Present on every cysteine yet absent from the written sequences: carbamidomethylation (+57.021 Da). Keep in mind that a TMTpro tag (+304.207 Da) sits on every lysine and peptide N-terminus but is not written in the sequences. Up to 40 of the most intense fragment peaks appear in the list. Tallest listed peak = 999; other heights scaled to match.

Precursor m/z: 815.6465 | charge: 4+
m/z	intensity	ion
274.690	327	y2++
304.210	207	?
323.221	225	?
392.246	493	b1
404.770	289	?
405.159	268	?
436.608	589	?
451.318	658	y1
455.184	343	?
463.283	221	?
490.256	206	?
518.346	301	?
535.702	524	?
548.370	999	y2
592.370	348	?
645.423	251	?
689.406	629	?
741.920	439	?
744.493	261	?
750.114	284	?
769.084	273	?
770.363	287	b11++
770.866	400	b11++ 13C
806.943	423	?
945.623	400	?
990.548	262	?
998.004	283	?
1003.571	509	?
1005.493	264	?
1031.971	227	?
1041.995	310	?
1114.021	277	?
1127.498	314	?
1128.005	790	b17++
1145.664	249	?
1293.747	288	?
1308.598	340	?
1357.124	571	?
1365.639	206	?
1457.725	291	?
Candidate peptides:
- SSIEAMEESDRPCEISEIDDNPK: 90%
PTMs: only the fixed ones
Elemental formula: C122[13C]14H221N31[15N]4O52S2
Calculated monoisotopic mass: 3258.5517 Da
Share of listed intensity explained: 27%
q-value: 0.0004
Source protein: Opalin (OPALIN, Q96PE5)
Taxon: Homo sapiens
Stretches of unproven order: S2-R11, P12-E17, I18-N21

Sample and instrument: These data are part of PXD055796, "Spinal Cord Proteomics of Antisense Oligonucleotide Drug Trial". Taxon: Homo sapiens. Conditions of this sample: run type: fraction series; material: spinal cord tissue; extract: high-pH reversed-phase peptide fraction; fraction: 28. Protein digestion was performed with trypsin. The spectra come from Orbitrap Astral, and fragmentation was by HCD.